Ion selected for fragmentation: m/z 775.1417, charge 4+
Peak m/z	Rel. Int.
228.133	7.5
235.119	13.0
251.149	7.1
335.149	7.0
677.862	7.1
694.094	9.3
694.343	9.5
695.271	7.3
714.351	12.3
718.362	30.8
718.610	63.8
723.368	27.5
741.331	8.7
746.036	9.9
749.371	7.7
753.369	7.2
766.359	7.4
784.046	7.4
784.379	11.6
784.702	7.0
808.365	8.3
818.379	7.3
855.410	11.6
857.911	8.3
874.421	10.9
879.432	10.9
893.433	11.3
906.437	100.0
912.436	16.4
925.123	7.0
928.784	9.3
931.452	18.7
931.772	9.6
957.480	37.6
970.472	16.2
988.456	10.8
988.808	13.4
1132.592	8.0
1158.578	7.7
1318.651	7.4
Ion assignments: b2 228.133, y25⁴⁺ 694.094, y25⁴⁺ M+1 694.343, y26⁴⁺ 718.362, y26⁴⁺ M+1 718.610, y15²⁺ 857.911, y24³⁺ 879.432, y16²⁺ 906.437, y25³⁺ 925.123, y26³⁺ 957.480, y17²⁺ 970.472, b11 1158.578, y24²⁺ 1318.651
Candidate sequences:
1) NIPHNDGSPLLKPTAFRPYPGSSYSPER 60%
2) anything else 40%
Neutral mass: 3096.538 Da

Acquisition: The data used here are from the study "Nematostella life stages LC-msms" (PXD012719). Sample source (organism): Nematostella vectensis. Digestion enzyme: trypsin. Mass spectrometer: Q Exactive. Fragmentation method: HCD.